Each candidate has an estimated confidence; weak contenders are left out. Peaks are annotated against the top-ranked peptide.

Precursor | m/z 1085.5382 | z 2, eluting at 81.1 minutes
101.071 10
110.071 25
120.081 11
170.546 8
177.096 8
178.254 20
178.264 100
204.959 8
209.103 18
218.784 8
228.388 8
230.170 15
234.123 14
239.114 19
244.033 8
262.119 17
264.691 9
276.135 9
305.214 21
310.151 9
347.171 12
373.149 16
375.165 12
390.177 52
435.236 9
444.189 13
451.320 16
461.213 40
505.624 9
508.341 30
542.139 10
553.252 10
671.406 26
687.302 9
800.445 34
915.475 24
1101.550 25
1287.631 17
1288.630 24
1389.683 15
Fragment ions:
y1	451.320
y2	508.341
y3	671.406
y4	800.445
y5	915.475
y6	1101.550
y7	1287.631
b2	262.119
b3	390.177
b4	461.213
b3-NH3	373.149
b4-NH3	444.189
a2	234.123
int AH	209.103
int HT	239.114
int FQ	276.135
int AHT	310.151
int FQA	347.171
Q immonium	101.071
H immonium	110.071
F immonium	120.081
whole tag	305.214
y7 isotope	1288.630
Candidate sequences:
#1 NFQALAHTWWDEYGK[+304.2071] (secure, 99%)
Mods: a TMTpro tag on K15; Elemental formula: C96[13C]7H141N23[15N]2O27; Calculated monoisotopic mass: 2169.0604 Da; Error: +0.7 ppm; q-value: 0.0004; Protein match: Ubiquinone biosynthesis O-methyltransferase, mitochondrial (Coq3, Q8BMS4); Protein positions: 100-114; Precursor neutral mass: 2169.062 Da

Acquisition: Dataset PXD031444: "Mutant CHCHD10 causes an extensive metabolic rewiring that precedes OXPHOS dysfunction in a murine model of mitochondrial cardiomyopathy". The sample material stems from Mus musculus. Sample details: material: heart. Cleavage enzyme: trypsin. Mass spectrometer Orbitrap Fusion Lumos, fragmentation HCD.